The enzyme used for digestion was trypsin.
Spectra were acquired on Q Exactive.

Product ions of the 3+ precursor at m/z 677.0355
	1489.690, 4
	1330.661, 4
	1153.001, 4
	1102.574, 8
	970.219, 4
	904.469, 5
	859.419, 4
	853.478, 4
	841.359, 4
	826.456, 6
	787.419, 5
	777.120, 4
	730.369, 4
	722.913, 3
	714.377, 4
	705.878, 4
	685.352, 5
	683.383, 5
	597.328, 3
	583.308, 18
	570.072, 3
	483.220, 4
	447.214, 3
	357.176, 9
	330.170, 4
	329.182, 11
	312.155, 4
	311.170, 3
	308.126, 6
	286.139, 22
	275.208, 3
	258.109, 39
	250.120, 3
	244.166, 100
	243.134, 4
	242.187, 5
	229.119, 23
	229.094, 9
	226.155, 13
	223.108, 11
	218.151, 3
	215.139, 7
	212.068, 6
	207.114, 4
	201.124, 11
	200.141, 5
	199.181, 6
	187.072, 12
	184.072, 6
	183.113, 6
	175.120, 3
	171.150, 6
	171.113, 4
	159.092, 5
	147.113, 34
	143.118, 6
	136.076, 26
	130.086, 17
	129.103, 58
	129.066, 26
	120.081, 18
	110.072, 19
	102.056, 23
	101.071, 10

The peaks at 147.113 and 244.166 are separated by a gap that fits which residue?
The gap comes to 97.053. The residue that fits is proline (P), residue mass 97.053.

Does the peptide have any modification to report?
No, none.

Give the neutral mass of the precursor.
A neutral mass of 2028.085 Da follows from (m/z − 1.00728) × 3.

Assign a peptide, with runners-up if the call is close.
AGEVVETLKEFPELKDPK - confident, 99%

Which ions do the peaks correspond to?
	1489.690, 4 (unknown)
	1330.661, 4 (unknown)
	1153.001, 4 (unknown)
	1102.574, 8 (y9)
	970.219, 4 (unknown)
	904.469, 5 (unknown)
	859.419, 4 (unknown)
	853.478, 4 (unknown)
	841.359, 4 (unknown)
	826.456, 6 (y7)
	787.419, 5 (y13++)
	777.120, 4 (unknown)
	730.369, 4 (unknown)
	722.913, 3 (y12++)
	714.377, 4 (unknown)
	705.878, 4 (unknown)
	685.352, 5 (unknown)
	683.383, 5 (unknown)
	597.328, 3 (unknown)
	583.308, 18 (int. PELKD)
	570.072, 3 (unknown)
	483.220, 4 (unknown)
	447.214, 3 (unknown)
	357.176, 9 (b4)
	330.170, 4 (unknown)
	329.182, 11 (a4)
	312.155, 4 (unknown)
	311.170, 3 (unknown)
	308.126, 6 (unknown)
	286.139, 22 (int. GEV)
	275.208, 3 (unknown)
	258.109, 39 (b3)
	250.120, 3 (unknown)
	244.166, 100 (y2)
	243.134, 4 (unknown)
	242.187, 5 (unknown)
	229.119, 23 (unknown)
	229.094, 9 (unknown)
	226.155, 13 (y2-H2O)
	223.108, 11 (unknown)
	218.151, 3 (unknown)
	215.139, 7 (unknown)
	212.068, 6 (unknown)
	207.114, 4 (unknown)
	201.124, 11 (unknown)
	200.141, 5 (unknown)
	199.181, 6 (unknown)
	187.072, 12 (unknown)
	184.072, 6 (unknown)
	183.113, 6 (unknown)
	175.120, 3 (unknown)
	171.150, 6 (unknown)
	171.113, 4 (unknown)
	159.092, 5 (unknown)
	147.113, 34 (y1)
	143.118, 6 (unknown)
	136.076, 26 (unknown)
	130.086, 17 (y1-NH3)
	129.103, 58 (y1-H2O)
	129.066, 26 (b2)
	120.081, 18 (imm. F)
	110.072, 19 (unknown)
	102.056, 23 (imm. E)
	101.071, 10 (a2)

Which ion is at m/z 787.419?
m/z 787.419 is due to y13++, that is, the last 13 residues (ETLKEFPELKDPK), charge 2+.

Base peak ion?
m/z 244.166, ion y2, the last 2 residues (PK), charge 1+.

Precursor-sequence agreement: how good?
m/z calculated: 677.0333. Resulting error: +3.3 ppm.

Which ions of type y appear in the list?
y1, y2, y7, y9, y12 and y13.